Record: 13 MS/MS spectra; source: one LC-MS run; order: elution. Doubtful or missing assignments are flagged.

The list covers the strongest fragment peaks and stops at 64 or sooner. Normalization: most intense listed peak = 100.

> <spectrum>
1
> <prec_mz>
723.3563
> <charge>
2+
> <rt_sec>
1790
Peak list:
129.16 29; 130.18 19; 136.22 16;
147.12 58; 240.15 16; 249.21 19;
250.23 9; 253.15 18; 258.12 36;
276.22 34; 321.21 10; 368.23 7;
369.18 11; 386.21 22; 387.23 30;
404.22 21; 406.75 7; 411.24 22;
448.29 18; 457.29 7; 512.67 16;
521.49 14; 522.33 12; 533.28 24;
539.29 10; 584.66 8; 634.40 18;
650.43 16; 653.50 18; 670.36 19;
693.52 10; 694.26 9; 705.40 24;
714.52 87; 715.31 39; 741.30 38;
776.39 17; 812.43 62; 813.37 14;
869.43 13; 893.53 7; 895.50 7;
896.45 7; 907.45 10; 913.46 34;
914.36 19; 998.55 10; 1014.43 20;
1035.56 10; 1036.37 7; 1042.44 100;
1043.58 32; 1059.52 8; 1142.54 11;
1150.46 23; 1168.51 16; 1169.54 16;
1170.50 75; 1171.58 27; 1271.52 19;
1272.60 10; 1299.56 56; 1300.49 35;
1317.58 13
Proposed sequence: [+26.0157]-IRDQMAATEQEK
Match probability: 0.70
Runners-up: another sequence or form (confidence 0.30)
Identified fragments: 147.12 y1, 276.22 y2, 404.22 y3, 533.28 y4, 634.40 y5, 705.40 y6, 776.39 y7, 907.45 y8, 1035.56 y9, 1150.46 y10, 411.24 b3, 539.29 b4, 670.36 b5, 741.30 b6, 812.43 b7, 406.75 b7^2, 913.46 b8, 457.29 b8^2, 1042.44 b9, 1170.50 b10, 1299.56 b11, 650.43 b11^2, 129.16 y1-H2O, 258.12 y2-H2O, 386.21 y3-H2O, 387.23 y3-NH3, 895.50 b8-H2O, 896.45 b8-NH3, 1142.54 a10, 714.52 parent-H2O^2, 813.37 b7 isotope, 914.36 b8 isotope, 1036.37 y9 isotope, 1043.58 b9 isotope, 1171.58 b10 isotope, 1300.49 b11 isotope

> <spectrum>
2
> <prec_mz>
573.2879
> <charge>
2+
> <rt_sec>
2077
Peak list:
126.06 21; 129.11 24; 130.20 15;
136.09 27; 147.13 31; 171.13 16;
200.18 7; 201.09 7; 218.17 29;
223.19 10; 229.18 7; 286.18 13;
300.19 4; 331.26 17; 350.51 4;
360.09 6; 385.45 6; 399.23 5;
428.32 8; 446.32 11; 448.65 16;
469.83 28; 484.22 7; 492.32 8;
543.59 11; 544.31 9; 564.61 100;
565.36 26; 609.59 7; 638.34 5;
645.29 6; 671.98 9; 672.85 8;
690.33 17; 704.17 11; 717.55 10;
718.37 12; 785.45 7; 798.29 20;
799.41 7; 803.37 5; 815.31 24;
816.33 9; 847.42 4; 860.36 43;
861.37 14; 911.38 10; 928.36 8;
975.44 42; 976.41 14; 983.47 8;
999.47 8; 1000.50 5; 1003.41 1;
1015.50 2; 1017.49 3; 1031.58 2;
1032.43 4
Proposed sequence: [+42.0106]-KDGIDEDIAK
Match probability: 0.90
Runners-up: -
Chemical formula: C48H80N12O20
Mass error: +0.1 ppm
Backbone bonds with an ion: 8 of 9
Protein: Calnexin (canx, F1QKS4)
Order taken from the database: D5-E6
Identified fragments: 147.13 y1, 218.17 y2, 331.26 y3, 446.32 y4, 690.33 y6, 803.37 y7, 860.36 y8, 975.44 y9, 171.13 b1, 286.18 b2, 815.31 b7, 928.36 b8, 999.47 b9, 129.11 y1-H2O, 200.18 y2-H2O, 201.09 y2-NH3, 785.45 y7-H2O, 798.29 b7-NH3, 911.38 b8-NH3, 564.61 parent-H2O^2, 799.41 b7-NH3 isotope, 816.33 b7 isotope, 861.37 y8 isotope, 976.41 y9 isotope, 1000.50 b9 isotope

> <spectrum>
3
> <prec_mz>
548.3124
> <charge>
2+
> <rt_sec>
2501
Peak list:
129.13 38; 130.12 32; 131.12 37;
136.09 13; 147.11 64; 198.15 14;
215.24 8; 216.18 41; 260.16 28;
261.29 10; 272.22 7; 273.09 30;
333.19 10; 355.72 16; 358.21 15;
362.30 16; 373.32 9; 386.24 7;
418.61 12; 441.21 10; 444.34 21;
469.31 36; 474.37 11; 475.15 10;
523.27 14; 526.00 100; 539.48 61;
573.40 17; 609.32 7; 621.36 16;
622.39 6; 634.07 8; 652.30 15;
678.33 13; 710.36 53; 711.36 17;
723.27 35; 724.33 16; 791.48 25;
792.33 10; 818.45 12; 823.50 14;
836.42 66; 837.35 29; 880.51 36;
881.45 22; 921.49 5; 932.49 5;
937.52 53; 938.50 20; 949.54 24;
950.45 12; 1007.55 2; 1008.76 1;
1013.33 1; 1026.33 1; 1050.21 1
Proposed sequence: [+57.0215]-TGGIHEALLK
Match probability: 0.75
Runners-up: another sequence or form (confidence 0.25)
Identified fragments: 147.11 y1, 260.16 y2, 373.32 y3, 444.34 y4, 573.40 y5, 710.36 y6, 355.72 y6^2, 823.50 y7, 880.51 y8, 441.21 y8^2, 937.52 y9, 469.31 y9^2, 216.18 b2, 273.09 b3, 386.24 b4, 523.27 b5, 652.30 b6, 723.27 b7, 362.30 b7^2, 836.42 b8, 949.54 b9, 129.13 y1-H2O, 198.15 b2-H2O, 818.45 b8-H2O, 932.49 b9-NH3, 131.12 a1, 358.21 a4, 921.49 a9, 539.48 parent-H2O^2, 711.36 y6 isotope, 724.33 b7 isotope, 837.35 b8 isotope, 881.45 y8 isotope, 938.50 y9 isotope, 950.45 b9 isotope

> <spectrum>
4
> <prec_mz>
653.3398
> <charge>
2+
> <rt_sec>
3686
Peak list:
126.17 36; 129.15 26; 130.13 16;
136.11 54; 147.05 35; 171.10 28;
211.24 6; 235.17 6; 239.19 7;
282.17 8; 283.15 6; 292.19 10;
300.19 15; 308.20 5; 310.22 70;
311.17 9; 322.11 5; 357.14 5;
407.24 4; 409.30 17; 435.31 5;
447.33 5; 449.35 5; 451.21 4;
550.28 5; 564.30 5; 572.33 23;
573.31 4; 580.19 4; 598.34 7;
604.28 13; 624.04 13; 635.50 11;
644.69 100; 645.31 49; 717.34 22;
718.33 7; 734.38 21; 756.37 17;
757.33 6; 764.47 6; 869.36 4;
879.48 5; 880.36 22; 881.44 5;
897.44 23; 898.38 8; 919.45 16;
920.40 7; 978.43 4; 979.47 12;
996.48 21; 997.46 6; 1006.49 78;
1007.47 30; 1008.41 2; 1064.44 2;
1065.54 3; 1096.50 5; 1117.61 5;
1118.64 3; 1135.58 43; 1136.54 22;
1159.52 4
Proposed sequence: [+42.0106]-KESYAIYVYK
Match probability: 0.90
Runners-up: -
Chemical formula: C63H92N12O18
Mass error: -0.2 ppm
Backbone bonds with an ion: 8 of 9
Order taken from the database: A5-I6
Identified fragments: 147.05 y1, 310.22 y2, 409.30 y3, 572.33 y4, 756.37 y6, 919.45 y7, 1006.49 y8, 1135.58 y9, 171.10 b1, 300.19 b2, 550.28 b4, 734.38 b6, 897.44 b7, 996.48 b8, 1159.52 b9, 129.15 y1-H2O, 292.19 y2-H2O, 1117.61 y9-H2O, 282.17 b2-H2O, 604.28 b5-NH3, 717.34 b6-NH3, 879.48 b7-H2O, 880.36 b7-NH3, 978.43 b8-H2O, 979.47 b8-NH3, 644.69 parent-H2O^2, 645.31 parent-NH3^2, 136.11 imm. Y, 573.31 y4 isotope, 718.33 b6-NH3 isotope, 757.33 y6 isotope, 881.44 b7-NH3 isotope, 898.38 b7 isotope, 920.40 y7 isotope, 997.46 b8 isotope, 1007.47 y8 isotope, 1118.64 y9-H2O isotope, 1136.54 y9 isotope

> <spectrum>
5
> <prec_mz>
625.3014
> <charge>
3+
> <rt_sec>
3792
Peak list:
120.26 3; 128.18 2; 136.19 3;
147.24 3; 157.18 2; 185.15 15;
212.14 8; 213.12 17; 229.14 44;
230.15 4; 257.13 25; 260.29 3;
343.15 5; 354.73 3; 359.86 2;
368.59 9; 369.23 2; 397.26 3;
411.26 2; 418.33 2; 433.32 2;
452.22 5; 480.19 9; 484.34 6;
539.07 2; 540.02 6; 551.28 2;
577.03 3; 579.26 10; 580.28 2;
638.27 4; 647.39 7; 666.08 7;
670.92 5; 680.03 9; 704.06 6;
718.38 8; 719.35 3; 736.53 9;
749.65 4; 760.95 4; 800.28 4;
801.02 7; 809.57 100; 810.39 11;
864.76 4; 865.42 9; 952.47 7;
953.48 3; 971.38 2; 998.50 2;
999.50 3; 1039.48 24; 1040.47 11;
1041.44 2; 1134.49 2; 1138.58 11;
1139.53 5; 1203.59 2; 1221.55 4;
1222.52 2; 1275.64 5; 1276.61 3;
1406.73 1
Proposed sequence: [+26.0157]-TEPNMHVSSFAYSHIK
Match probability: 0.85
Runners-up: another sequence or form (confidence 0.15)
Mass error: -0.3 ppm
Backbone bonds with an ion: 15 of 15
Protein: Vitellogenin 5 precursor (vtg5, A0A8M1N6R0)
Order taken from the database: none
Identified fragments: 147.24 y1, 260.29 y2, 397.26 y3, 484.34 y4, 647.39 y5, 718.38 y6, 865.42 y7, 952.47 y8, 1039.48 y9, 1138.58 y10, 1275.64 y11, 638.27 y11^2, 1406.73 y12, 704.06 y12^2, 760.95 y13^2, 809.57 y14^2, 128.18 b1, 257.13 b2, 368.59 b6^2, 229.14 a2, 136.19 imm. Y, 953.48 y8 isotope, 1040.47 y9 isotope, 1139.53 y10 isotope, 1276.61 y11 isotope

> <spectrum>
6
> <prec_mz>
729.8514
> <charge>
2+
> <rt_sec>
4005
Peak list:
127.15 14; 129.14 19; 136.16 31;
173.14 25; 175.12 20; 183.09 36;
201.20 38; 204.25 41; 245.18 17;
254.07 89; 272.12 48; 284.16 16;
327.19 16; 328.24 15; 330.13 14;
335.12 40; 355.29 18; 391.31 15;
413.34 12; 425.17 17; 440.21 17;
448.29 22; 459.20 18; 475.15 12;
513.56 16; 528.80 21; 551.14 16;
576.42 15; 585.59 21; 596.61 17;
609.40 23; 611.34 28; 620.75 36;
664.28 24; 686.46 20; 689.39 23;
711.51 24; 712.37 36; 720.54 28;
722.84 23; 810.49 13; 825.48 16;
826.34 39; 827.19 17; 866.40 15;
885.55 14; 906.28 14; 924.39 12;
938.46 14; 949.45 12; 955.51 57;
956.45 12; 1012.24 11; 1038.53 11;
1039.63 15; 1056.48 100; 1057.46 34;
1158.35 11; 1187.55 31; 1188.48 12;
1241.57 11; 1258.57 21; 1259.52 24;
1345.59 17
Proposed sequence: LSAMTENTYLM[+57.0215]K
Match probability: 0.60
Runners-up: LSAMTENTYLMK[+57.0215] (confidence 0.15); another sequence or form (confidence 0.25)
Same sequence; the site is what is uncertain.
Identified fragments, taking the likeliest candidate: 335.12 y2, 448.29 y3, 611.34 y4, 712.37 y5, 826.34 y6, 955.51 y7, 1056.48 y8, 528.80 y8^2, 1187.55 y9, 1258.57 y10, 1345.59 y11, 201.20 b2, 272.12 b3, 129.14 y1-H2O, 938.46 y7-NH3, 1038.53 y8-H2O, 1241.57 y10-NH3, 183.09 b2-H2O, 254.07 b3-H2O, 173.14 a2, 136.16 imm. Y, 827.19 y6 isotope, 956.45 y7 isotope, 1057.46 y8 isotope, 1188.48 y9 isotope

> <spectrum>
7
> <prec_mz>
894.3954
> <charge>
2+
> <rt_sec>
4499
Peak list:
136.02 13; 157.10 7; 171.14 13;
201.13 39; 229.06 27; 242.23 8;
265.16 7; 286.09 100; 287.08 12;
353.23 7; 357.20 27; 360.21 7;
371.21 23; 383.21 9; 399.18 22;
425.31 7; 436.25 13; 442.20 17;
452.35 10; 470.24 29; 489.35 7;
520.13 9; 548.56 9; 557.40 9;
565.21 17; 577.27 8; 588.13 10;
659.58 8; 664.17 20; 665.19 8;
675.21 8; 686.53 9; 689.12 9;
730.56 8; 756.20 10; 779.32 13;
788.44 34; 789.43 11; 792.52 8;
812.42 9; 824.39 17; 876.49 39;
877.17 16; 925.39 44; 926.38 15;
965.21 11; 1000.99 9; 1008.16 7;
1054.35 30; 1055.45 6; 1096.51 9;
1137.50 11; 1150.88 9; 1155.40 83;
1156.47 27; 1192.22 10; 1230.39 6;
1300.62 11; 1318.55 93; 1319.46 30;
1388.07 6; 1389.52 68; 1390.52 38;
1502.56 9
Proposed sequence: DIGLAYTETC[+57.0215]VEC[+57.0215]T[+27.9949]K
Match probability: 0.90
Runners-up: -
Chemical formula: C74H118N18O29S2
Mass error: +0.5 ppm
Backbone bonds with an ion: 11 of 14
Protein: Vitellogenin 2 (vtg2, Q1MTC4)
Order taken from the database: D1-I2, C13-K15
Identified fragments: 436.25 y3, 565.21 y4, 664.17 y5, 824.39 y6, 925.39 y7, 1054.35 y8, 1155.40 y9, 1318.55 y10, 1389.52 y11, 1502.56 y12, 229.06 b2, 286.09 b3, 399.18 b4, 470.24 b5, 1137.50 y9-H2O, 452.35 b5-H2O, 201.13 a2, 371.21 a4, 442.20 a5, 1096.51 a10, 136.02 imm. Y, 665.19 y5 isotope, 926.38 y7 isotope, 1055.45 y8 isotope, 1156.47 y9 isotope, 1319.46 y10 isotope, 1390.52 y11 isotope

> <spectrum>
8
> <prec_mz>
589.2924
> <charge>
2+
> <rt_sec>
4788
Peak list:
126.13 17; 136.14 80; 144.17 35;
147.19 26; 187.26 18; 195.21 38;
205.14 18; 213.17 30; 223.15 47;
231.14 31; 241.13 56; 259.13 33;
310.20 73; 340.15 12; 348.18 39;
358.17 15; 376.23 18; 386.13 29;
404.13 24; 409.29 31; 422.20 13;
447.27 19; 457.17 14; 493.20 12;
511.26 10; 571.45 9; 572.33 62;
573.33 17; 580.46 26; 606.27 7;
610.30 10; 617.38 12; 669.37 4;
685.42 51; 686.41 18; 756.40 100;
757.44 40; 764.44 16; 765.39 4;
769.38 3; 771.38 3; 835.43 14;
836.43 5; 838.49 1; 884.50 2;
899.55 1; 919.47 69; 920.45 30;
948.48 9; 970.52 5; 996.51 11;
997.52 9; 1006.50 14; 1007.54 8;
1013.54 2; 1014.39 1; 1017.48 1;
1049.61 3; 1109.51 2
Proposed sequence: [+42.0106]-ESYAIYVYK
Match probability: 0.85
Runners-up: another sequence or form (confidence 0.15)
Chemical formula: C57H80N10O17
Mass error: -0.0 ppm
Backbone bonds with an ion: 8 of 8
Order taken from the database: none
Identified fragments: 147.19 y1, 310.20 y2, 409.29 y3, 572.33 y4, 685.42 y5, 756.40 y6, 919.47 y7, 1006.50 y8, 259.13 b2, 422.20 b3, 493.20 b4, 606.27 b5, 769.38 b6, 241.13 b2-H2O, 404.13 b3-H2O, 1013.54 b8-H2O, 144.17 a1, 231.14 a2, 580.46 parent-H2O^2, 136.14 imm. Y, 573.33 y4 isotope, 686.41 y5 isotope, 757.44 y6 isotope, 920.45 y7 isotope, 1007.54 y8 isotope, 1014.39 b8-H2O isotope

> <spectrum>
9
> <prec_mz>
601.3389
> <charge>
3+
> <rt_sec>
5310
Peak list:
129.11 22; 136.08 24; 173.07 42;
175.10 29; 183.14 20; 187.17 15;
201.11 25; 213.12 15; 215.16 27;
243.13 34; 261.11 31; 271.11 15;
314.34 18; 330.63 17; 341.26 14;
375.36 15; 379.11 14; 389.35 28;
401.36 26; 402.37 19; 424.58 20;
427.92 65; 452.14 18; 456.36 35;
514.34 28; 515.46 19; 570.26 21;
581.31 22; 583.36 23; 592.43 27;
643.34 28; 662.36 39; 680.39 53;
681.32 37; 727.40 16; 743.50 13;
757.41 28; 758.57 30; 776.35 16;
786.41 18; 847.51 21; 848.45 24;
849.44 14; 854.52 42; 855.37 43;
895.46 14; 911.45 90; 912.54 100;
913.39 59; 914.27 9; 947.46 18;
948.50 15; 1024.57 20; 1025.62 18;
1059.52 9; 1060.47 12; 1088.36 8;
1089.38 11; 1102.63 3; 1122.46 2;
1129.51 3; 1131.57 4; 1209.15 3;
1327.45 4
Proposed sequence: LDGHGTVPLGPDQILLR at M+1
Match probability: 0.99
Runners-up: -
Chemical formula: C80H133N23O24
Backbone bonds with an ion: 10 of 16
Protein: Phospholipid-transporting ATPase IA isoform X1 (atp8a1, A0AC58H8J7)
Order taken from the database: L1-G3, H4-T6, D12-Q13
Identified fragments: 175.10 y1, 401.36 y3, 514.34 y4, 757.41 y6, 854.52 y7, 427.92 y7^2, 911.45 y8, 456.36 y8^2, 1024.57 y9, 758.57 y14^2, 581.31 b6, 680.39 b7, 389.35 b8^2, 947.46 b10, 662.36 b7-H2O, 1131.57 a12, 201.11 a2 or y3^2

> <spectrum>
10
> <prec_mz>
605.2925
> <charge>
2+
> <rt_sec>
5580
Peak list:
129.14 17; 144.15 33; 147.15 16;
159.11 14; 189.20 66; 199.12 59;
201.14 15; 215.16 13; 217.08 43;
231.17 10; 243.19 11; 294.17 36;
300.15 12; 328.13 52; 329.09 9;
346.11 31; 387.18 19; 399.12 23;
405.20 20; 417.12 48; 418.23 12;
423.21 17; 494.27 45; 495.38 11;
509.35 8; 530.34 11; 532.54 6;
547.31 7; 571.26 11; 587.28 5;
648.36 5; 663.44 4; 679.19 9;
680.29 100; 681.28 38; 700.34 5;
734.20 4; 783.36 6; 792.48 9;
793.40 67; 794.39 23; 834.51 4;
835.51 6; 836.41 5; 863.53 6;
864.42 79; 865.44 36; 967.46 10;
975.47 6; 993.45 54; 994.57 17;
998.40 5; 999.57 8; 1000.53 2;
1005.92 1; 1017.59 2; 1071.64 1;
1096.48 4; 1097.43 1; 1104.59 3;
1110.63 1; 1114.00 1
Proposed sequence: DTEAIWAQ[+0.9840]FK
Match probability: 0.99
Runners-up: -
Chemical formula: C56H80N12O18
Mass error: -0.7 ppm
Backbone bonds with an ion: 8 of 9
Protein: Vitellogenin 2 (vtg2, Q1MTC4)
Order taken from the database: D1-T2
Identified fragments: 147.15 y1, 294.17 y2, 423.21 y3, 494.27 y4, 680.29 y5, 793.40 y6, 864.42 y7, 993.45 y8, 217.08 b2, 346.11 b3, 417.12 b4, 530.34 b5, 129.14 y1-H2O, 405.20 y3-H2O, 663.44 y5-NH3, 975.47 y8-H2O, 199.12 b2-H2O, 328.13 b3-H2O, 399.12 b4-H2O, 189.20 a2, 159.11 imm. W, 418.23 b4 isotope, 495.38 y4 isotope, 681.28 y5 isotope, 794.39 y6 isotope, 865.44 y7 isotope, 994.57 y8 isotope

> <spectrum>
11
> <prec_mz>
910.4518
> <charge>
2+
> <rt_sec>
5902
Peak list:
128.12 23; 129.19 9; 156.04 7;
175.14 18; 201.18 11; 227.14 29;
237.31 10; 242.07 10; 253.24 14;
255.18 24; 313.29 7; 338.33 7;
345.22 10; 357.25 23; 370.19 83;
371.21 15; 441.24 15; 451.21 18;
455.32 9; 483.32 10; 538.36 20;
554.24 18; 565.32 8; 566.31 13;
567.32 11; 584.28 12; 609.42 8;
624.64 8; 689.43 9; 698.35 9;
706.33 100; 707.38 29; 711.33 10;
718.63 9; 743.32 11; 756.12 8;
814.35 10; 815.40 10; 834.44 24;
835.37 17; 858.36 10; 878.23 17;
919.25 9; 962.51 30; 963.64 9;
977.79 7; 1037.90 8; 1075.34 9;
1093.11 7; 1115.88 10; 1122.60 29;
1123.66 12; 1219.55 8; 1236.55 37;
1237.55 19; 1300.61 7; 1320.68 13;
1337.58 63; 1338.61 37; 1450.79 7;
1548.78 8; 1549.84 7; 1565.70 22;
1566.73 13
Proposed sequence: [+42.0106]-IVDITNC[+57.0215]QQPASLYR
Match probability: 0.80
Runners-up: another sequence or form (confidence 0.20)
Identified fragments: 175.14 y1, 338.33 y2, 451.21 y3, 538.36 y4, 609.42 y5, 706.33 y6, 834.44 y7, 962.51 y8, 1122.60 y9, 1236.55 y10, 1337.58 y11, 1450.79 y12, 1565.70 y13, 156.04 b1, 255.18 b2, 370.19 b3, 483.32 b4, 584.28 b5, 698.35 b6, 858.36 b7, 689.43 y6-NH3, 1219.55 y10-NH3, 1320.68 y11-NH3, 1548.78 y13-NH3, 566.31 b5-H2O, 128.12 a1, 227.14 a2, 455.32 a4, 371.21 b3 isotope, 707.38 y6 isotope, 963.64 y8 isotope, 1123.66 y9 isotope, 1237.55 y10 isotope, 1338.61 y11 isotope, 1549.84 y13-NH3 isotope, 1566.73 y13 isotope

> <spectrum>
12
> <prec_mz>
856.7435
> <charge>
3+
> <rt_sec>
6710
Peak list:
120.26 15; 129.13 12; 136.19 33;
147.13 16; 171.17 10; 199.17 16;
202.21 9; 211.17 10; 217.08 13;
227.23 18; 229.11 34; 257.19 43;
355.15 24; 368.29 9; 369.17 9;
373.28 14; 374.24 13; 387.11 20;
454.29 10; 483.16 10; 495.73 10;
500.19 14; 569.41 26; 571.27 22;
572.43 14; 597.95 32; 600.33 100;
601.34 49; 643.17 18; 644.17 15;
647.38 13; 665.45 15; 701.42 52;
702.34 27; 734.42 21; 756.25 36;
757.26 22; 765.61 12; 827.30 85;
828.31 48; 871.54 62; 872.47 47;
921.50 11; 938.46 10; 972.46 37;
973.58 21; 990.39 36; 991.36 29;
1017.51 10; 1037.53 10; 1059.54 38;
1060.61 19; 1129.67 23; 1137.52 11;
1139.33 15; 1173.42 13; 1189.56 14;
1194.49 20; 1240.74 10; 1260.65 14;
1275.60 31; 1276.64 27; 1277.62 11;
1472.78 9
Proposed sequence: [+26.0157]-ETPEC[+57.0215]LAYFGVSESTGLTPEQVK
Match probability: 0.80
Runners-up: another sequence or form (confidence 0.20)
Identified fragments: 147.13 y1, 374.24 y3, 600.33 y5, 701.42 y6, 972.46 y9, 1059.54 y10, 1275.60 y12, 257.19 b2, 483.16 b4, 643.17 b5, 756.25 b6, 827.30 b7, 990.39 b8, 495.73 b8^2, 1137.52 b9, 569.41 b9^2, 1194.49 b10, 597.95 b10^2, 647.38 b11^2, 229.11 a2, 129.13 y1-H2O or b2^2, 871.54 y8 or y16^2, 136.19 imm. Y, 601.34 y5 isotope, 702.34 y6 isotope, 757.26 b6 isotope, 828.31 b7 isotope, 973.58 y9 isotope, 991.36 b8 isotope, 1060.61 y10 isotope, 1276.64 y12 isotope

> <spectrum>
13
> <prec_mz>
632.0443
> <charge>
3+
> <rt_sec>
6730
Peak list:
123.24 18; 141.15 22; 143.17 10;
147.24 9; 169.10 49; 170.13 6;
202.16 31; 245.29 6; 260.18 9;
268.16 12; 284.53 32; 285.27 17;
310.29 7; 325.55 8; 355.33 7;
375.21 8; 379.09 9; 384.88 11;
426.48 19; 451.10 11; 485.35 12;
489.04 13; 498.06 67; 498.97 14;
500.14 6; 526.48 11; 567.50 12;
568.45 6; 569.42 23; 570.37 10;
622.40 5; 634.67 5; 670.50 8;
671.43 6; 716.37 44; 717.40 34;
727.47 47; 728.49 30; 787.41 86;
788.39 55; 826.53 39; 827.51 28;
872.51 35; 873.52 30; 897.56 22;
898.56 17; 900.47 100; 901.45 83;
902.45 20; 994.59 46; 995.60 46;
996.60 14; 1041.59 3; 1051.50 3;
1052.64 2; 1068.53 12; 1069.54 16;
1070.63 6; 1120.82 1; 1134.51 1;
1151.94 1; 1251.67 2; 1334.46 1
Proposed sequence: RW[+31.9898]LLDALPAVGTPVIIK
Match probability: 0.85
Runners-up: another sequence or form (confidence 0.15)
Chemical formula: C89H148N22O23
Mass error: +1.2 ppm
Backbone bonds with an ion: 11 of 16
Order taken from the database: R1-W2, L3-D5, P13-I15
Identified fragments: 147.24 y1, 260.18 y2, 569.42 y5, 285.27 y5^2, 670.50 y6, 727.47 y7, 826.53 y8, 897.56 y9, 994.59 y10, 498.06 y10^2, 375.21 b2, 716.37 b5, 787.41 b6, 900.47 b7, 451.10 b7^2, 1068.53 b9, 489.04 y10-H2O^2, 1051.50 b9-NH3, 872.51 a7, 570.37 y5 isotope, 788.39 b6 isotope, 898.56 y9 isotope, 1052.64 b9-NH3 isotope

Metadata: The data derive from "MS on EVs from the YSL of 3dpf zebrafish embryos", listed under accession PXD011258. The sample under study is from Danio rerio. Embryos dissociated with collagenase I; exosomes isolated from supernatant by ultracentrifugation; GFP-trap enrichment; nanoLC C18 100 min gradient on Orbitrap Fusion, HCD with ion trap MS2. The digesting enzyme was trypsin. MS instrument: LTQ Orbitrap | fragmentation: HCD. Fragment masses are of low resolution, good to about 0.5 m/z.